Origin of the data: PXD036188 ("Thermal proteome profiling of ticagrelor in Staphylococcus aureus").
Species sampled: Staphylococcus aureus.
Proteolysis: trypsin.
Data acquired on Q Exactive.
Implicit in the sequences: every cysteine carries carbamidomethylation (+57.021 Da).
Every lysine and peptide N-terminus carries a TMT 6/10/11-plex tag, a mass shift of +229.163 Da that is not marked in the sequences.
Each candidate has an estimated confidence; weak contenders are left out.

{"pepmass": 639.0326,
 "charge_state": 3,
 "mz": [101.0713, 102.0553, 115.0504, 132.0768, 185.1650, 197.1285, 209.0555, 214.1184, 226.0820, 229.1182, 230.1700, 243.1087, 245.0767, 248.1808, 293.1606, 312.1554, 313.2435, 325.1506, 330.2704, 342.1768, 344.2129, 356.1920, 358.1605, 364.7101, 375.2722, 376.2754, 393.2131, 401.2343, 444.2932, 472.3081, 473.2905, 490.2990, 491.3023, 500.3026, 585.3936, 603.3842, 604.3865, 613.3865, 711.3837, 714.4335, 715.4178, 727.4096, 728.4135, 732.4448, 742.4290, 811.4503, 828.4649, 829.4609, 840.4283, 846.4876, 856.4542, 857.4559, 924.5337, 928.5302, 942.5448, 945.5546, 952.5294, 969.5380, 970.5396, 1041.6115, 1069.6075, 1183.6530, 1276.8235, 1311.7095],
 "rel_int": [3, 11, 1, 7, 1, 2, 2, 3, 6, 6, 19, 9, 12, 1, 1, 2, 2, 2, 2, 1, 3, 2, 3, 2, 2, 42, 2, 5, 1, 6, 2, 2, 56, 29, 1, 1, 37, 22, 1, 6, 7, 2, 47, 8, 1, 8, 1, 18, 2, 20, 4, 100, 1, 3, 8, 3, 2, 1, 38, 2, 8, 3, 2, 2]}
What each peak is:
b6 857.4559
y2 491.3023
b5 728.4135
y1 376.2754
b7 970.5396
y3 604.3865
b3 500.3026
b4 613.3865
y5 846.4876
whole tag 230.1700
y5-NH3 829.4609
internal DE 245.0767
immonium E 102.0553
internal NQ 243.1087
b8 1069.6075
y4 732.4448
a7 942.5448
y4-NH3 715.4178
a3 472.3081
internal ID 229.1182
y4-H2O 714.4335
b2 401.2343
internal VN 214.1184
internal IDE 358.1605
b1 344.2129
immonium Q 101.0713
y6 945.5546
b9 1183.6530
y6-NH3 928.5302
b6-NH3 840.4283
b10 1311.7095
b7-H2O 952.5294
y2-H2O 473.2905
internal NQL 356.1920
y7-NH3 1041.6115
internal VNQ 342.1768
b5-NH3 711.3837
a4 585.3936
Possible identities:
1. NGVIDELVNQLDK 0.99
Intensity explained: 90%
Backbone bonds with an ion: 12 of 12
Measured neutral mass: 1914.076 Da
Residues the ladder does not order: none